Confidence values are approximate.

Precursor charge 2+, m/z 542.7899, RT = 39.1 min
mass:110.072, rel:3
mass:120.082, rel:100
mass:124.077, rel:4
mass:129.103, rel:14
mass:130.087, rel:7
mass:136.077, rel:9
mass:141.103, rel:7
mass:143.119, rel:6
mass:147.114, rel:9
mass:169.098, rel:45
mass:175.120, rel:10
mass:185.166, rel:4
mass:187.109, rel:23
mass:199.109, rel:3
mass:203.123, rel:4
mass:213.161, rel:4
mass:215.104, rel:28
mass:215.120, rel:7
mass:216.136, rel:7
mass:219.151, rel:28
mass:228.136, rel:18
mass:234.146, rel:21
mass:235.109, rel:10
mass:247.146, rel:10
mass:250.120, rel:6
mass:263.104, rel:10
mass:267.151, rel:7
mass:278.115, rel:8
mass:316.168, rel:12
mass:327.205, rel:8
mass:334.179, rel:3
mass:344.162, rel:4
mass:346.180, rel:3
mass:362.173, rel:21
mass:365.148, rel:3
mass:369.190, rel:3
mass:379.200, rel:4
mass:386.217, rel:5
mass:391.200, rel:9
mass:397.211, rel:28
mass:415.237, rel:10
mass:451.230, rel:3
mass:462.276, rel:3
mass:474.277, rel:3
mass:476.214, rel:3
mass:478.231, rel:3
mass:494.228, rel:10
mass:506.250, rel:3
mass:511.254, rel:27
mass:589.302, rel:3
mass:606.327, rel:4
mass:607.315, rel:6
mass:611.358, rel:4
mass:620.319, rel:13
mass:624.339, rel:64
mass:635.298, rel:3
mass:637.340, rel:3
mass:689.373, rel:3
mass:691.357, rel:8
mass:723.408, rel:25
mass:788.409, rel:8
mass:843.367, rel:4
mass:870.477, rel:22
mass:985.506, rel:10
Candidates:
1. VDFVLNYSK: 99%
Monoisotopic mass: 1083.5601 Da
Error: +4.8 ppm
Explained intensity: 75%
Cleavages seen: 8 of 8
From protein: Polyunsaturated fatty acid 5-lipoxygenase (ALOX5, P09917)
Measured neutral mass: 1083.565 Da
Ion assignments:
120.08,imm F
129.10,y1-H2O
130.09,y1-NH3
136.08,imm Y
147.11,y1
185.17,int(VL-CO)
187.11,a2
213.16,int(VL)
215.10,b2
216.14,y2-H2O
219.15,int(FV-CO)
228.14,int(LN)
234.15,y2
235.11,int(DF-CO)
247.15,int(FV)
250.12,int(NY-CO)
263.10,int(DF)
278.12,int(NY)
327.21,int(VLN)
334.18,a3
344.16,b3-H2O
362.17,b3
365.15,int(NYS)
379.20,y3-H2O
391.20,int(LNY)
397.21,y3
474.28,int(FVLN)
478.23,int(LNYS)
494.23,y4-NH3
511.25,y4
606.33,y5-H2O
607.32,y5-NH3
624.34,y5
723.41,y6
870.48,y7
985.51,y8

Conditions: Sample origin: Homo sapiens. Fragmentation = HCD.